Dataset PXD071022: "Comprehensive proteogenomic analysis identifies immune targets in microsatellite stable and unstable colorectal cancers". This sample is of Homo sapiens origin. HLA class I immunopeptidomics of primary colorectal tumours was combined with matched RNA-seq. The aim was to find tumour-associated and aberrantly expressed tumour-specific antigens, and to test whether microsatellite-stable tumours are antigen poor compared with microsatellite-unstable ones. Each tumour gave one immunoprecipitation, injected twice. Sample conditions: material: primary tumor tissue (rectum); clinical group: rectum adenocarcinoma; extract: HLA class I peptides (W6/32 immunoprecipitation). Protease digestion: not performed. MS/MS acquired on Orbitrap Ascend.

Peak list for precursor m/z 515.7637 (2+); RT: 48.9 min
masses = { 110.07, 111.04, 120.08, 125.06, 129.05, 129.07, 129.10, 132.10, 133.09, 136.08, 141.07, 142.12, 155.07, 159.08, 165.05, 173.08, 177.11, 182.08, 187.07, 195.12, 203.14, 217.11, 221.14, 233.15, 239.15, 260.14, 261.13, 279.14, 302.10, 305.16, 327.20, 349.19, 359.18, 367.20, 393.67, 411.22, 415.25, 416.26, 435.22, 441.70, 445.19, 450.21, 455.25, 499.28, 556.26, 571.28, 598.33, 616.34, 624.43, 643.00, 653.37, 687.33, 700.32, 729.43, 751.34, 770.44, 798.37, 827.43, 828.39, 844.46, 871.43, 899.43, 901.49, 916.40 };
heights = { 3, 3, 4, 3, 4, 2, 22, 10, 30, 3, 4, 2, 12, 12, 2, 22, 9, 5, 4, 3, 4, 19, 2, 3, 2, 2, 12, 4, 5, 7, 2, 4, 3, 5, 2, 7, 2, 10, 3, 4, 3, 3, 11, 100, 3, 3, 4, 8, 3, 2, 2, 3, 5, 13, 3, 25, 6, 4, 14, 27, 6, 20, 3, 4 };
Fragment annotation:
132.10 → y1
203.14 → y2
616.34 → y5
729.43 → y6
844.46 → y7
187.07 → b2
302.10 → b3
571.28 → b5
700.32 → b6
828.39 → b7
899.43 → b8
450.21 → b8^2+
598.33 → y5-18
827.43 → y7-17
441.70 → b8-17^2+
159.08 → a2
871.43 → a8
Top hit: DADLREQAL (confident)
Matched intensity: 27% | Cleavages seen: 7 of 8 | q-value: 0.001 | Taxon: Homo sapiens | Precursor neutral mass: 1029.513 Da